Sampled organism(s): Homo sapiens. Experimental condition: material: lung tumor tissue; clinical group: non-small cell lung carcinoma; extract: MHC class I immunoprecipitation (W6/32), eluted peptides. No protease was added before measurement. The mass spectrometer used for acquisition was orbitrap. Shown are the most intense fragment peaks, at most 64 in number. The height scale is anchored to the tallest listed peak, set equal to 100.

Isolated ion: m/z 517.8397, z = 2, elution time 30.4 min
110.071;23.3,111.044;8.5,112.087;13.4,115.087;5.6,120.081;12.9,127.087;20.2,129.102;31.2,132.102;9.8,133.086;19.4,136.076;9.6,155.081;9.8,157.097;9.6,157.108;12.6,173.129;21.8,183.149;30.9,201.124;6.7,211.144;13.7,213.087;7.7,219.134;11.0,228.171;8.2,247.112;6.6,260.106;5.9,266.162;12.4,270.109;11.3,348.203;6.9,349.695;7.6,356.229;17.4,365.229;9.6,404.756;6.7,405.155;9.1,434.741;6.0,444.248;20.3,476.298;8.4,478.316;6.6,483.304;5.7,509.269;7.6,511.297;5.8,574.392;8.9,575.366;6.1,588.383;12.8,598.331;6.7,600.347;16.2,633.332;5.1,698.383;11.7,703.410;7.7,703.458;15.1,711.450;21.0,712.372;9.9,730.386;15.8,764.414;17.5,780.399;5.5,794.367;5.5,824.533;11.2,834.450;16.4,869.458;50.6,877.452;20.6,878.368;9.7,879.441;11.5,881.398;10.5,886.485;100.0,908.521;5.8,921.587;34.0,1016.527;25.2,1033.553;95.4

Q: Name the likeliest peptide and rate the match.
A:
- LPLHKVKSL [99%]

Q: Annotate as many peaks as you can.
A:
ion	m/z
H immonium	110.071
y1	132.102
a2	183.149
y2-H2O	201.124
b2	211.144
y2	219.134
y6 2+	356.229
y5	574.392
y6	711.450
y7	824.533
y8	921.587

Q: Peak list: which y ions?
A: y1, y2, y5, y6, y7 and y8.

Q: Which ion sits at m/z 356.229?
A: The peak at m/z 356.229 comes from y6 2+, that is, the last 6 residues (HKVKSL), charge 2+.